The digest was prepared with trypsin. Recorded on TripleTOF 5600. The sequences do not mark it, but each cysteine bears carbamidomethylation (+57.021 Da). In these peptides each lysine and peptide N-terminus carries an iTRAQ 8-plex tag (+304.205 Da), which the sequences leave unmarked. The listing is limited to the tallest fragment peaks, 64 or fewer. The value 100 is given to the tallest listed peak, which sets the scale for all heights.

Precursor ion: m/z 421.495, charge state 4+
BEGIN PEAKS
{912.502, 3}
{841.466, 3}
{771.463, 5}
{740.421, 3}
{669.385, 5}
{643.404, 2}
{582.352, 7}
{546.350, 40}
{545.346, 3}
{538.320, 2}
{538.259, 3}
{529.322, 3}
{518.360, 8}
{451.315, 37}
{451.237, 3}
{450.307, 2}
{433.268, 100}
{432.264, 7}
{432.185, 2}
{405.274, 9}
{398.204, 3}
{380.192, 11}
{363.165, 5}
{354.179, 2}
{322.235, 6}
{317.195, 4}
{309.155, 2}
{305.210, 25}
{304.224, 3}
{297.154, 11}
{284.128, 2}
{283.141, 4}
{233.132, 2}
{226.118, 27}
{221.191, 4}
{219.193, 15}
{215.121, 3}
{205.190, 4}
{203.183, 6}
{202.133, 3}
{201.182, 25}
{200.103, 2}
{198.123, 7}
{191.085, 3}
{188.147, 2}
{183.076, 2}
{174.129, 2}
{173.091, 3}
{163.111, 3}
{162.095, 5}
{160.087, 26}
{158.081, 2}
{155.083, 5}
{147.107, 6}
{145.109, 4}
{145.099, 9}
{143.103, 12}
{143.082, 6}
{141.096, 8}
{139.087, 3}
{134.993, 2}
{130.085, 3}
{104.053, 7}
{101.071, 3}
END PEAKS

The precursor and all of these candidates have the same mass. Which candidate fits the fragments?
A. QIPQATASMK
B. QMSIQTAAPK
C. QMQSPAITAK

Select A (QIPQATASMK). Compare the matched b and y ions: 10 for A, 2 for B and 2 for C.

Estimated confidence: almost certain
Assigned peaks:
b1: 433.268
b2: 546.350
y1: 451.315
internal PQ: 226.118
whole tag: 305.210
internal PQA: 297.154
a1: 405.274
a2: 518.360
y2: 582.352
internal PQ-CO: 198.123
imm(M): 104.053
b4: 771.463
y3: 669.385
y5: 841.466
y4: 740.421
y6: 912.502
internal AT: 173.091
b2-NH3: 529.322
imm(Q): 101.071
internal QA: 200.103
b3: 643.404